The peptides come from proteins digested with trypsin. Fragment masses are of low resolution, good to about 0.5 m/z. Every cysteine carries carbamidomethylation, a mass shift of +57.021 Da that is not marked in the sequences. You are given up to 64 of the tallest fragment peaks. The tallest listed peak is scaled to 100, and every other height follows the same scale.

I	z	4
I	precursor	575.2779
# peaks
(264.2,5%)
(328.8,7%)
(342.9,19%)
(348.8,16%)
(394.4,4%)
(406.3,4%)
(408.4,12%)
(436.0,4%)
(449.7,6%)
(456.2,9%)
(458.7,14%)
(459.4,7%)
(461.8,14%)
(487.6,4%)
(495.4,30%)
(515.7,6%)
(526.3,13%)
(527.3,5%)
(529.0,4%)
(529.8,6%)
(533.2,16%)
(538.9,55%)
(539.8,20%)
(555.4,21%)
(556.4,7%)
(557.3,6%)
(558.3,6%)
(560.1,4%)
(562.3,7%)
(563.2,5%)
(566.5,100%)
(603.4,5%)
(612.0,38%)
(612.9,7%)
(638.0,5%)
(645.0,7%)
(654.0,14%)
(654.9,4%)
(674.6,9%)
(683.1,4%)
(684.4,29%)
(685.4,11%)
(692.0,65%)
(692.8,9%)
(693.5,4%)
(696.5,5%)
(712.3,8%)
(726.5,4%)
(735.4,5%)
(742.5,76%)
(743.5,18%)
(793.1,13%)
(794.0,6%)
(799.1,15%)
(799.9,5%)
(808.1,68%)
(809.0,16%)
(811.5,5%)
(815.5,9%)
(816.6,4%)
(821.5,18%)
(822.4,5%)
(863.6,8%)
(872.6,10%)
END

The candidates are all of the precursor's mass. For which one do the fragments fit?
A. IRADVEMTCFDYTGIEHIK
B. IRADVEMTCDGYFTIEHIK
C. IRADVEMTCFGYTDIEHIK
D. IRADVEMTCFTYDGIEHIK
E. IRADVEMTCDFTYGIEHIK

Candidate D. In terms of matched b and y ions, the counts are 18 for A, 16 for B, 16 for C, 21 for D and 18 for E.

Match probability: 99%
Annotated peaks: 342.9 [b6++] | 348.8 [y6++] | 408.4 [b7++ or y10+++] | 456.2 [b4+] | 458.7 [b8++] | 461.8 [y11+++] | 495.4 [y12+++] | 526.3 [y4+] | 527.3 [y4+ iso1] | 555.4 [b5+] | 556.4 [b5+ iso1] | 612.0 [y10++] | 684.4 [b6+] | 685.4 [b6+ iso1] | 692.0 [y11++] | 696.5 [y6+] | 742.5 [y12++] | 799.1 [y13-H2O++] | 808.1 [y13++] | 811.5 [y7+] | 815.5 [b7+] | 816.6 [b7+ iso1] | 821.5 [b14-H2O++] | 872.6 [y14++]